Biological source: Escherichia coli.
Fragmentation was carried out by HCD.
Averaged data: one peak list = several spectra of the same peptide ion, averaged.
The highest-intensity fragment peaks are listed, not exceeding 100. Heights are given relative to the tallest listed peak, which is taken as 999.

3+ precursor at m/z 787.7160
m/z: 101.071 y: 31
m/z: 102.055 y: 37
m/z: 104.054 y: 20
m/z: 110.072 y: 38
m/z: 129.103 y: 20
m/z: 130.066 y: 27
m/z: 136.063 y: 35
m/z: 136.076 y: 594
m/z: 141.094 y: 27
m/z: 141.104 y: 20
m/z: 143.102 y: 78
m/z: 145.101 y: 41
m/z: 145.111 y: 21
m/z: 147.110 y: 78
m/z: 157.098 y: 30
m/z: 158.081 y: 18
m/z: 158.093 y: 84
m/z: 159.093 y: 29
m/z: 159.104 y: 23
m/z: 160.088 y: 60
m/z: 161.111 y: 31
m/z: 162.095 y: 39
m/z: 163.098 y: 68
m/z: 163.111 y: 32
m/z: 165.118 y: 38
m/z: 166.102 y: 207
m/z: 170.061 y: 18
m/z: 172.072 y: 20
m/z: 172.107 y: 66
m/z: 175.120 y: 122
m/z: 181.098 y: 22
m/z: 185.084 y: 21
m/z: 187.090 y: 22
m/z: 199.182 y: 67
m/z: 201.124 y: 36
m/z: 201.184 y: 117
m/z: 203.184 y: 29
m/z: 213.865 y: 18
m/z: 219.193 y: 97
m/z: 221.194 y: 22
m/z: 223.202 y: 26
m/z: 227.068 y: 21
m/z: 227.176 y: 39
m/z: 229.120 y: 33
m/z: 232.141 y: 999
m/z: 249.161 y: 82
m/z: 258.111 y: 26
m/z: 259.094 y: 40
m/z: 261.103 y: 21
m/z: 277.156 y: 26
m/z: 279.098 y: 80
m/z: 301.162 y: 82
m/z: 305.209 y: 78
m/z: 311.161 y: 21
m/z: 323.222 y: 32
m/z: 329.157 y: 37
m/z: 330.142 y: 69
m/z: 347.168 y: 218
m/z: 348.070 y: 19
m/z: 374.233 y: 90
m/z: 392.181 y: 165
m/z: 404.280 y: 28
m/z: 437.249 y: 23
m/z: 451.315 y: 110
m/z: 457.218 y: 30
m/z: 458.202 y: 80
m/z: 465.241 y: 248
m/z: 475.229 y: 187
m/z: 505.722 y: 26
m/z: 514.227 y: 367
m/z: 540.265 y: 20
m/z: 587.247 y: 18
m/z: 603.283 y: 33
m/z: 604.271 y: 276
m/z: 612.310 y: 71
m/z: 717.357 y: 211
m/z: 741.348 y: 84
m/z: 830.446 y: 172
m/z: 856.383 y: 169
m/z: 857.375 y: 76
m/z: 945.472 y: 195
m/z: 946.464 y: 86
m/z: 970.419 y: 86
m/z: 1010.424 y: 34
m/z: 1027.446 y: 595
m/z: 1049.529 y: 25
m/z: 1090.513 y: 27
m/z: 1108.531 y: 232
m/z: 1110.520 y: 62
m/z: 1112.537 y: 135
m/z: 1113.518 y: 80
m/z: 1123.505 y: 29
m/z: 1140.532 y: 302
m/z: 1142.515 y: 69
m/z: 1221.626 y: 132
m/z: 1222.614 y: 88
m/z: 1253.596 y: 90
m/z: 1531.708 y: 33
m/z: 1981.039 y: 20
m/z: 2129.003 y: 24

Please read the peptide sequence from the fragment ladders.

Charge 3+ and m/z 787.7160 put the neutral mass of the precursor at 2360.126 Da.

y series, C-terminal end first, starting from the mass of water plus a proton (19.018):
y1 175.120: +156.102 = R
y2 232.141: +57.021 = G
y3 347.168: +115.027 = a gap consistent with D
y4 475.229: +128.061 = Q
y5 604.271: +129.042 = E
y6 717.357: +113.086 = L/I
y7 830.446: +113.089 = L/I
y8 945.472: +115.026 = D
y9 1108.531: +163.059 = Y
y10 1221.626: +113.095 = L/I
Last y ion to whole peptide (MH+): 1139.51 = an unassigned stretch

b series | from N-terminus | start H+ (1.007):
b(n) 465.241: +464.234 = a gap that fits C + G, after taking off the terminal +304.21 (order open)
b(n) 612.310: +147.069 = F
b(n) 741.348: +129.038 = E
b(n) 856.383: +115.035 = D
b(n) 970.419: +114.036 = N
b(n) 1027.446: +57.027 = G
b(n) 1140.532: +113.086 = L/I
b(n) 1253.596: +113.064 = L/I

Sequence with mass gaps: {464.234}FEDNGLLYDLLEQ{115.027}GR. Mass does not tell L from I, so L stands for either.

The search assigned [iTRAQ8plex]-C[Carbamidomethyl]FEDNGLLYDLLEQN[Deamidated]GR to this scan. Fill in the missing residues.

464.234 = [iTRAQ8plex]-C[Carbamidomethyl] (calculated 464.236)
115.027 = N[Deamidated] (calculated 115.027)
Its calculated mass is 2360.126 Da, and the precursor gives 2360.126.

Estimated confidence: 99%
Fragment matches: Imm-Q at 101.071, Imm-E at 102.055, Imm-Y at 136.076, y1-NH3 at 158.093, int NG at 172.072, y1 at 175.120, int LL-CO at 199.182, int DL-CO at 201.124, int LL at 227.176, int DL at 229.120, y2 at 232.141, int LY-CO at 249.161, int EQ at 258.111, int LY at 277.156, int YD at 279.098, whole tag at 305.209, y3-H2O at 329.157, y3-NH3 at 330.142, y3 at 347.168, int LYD at 392.181, a1 at 437.249, y4-H2O at 457.218, y4-NH3 at 458.202, b1 at 465.241, y4 at 475.229, y5-NH3 at 587.247, y5 at 604.271, b2 at 612.310, y6 at 717.357, b3 at 741.348, y7 at 830.446, b4 at 856.383, b4 M+1 at 857.375, y8 at 945.472, y8 M+1 at 946.464, b5 at 970.419, b6-NH3 at 1010.424, b6 at 1027.446, y9-H2O at 1090.513, y9 at 1108.531, a7 at 1112.537, b7-NH3 at 1123.505, b7 at 1140.532, y10 at 1221.626, y10 M+1 at 1222.614, b8 at 1253.596, b10 at 1531.708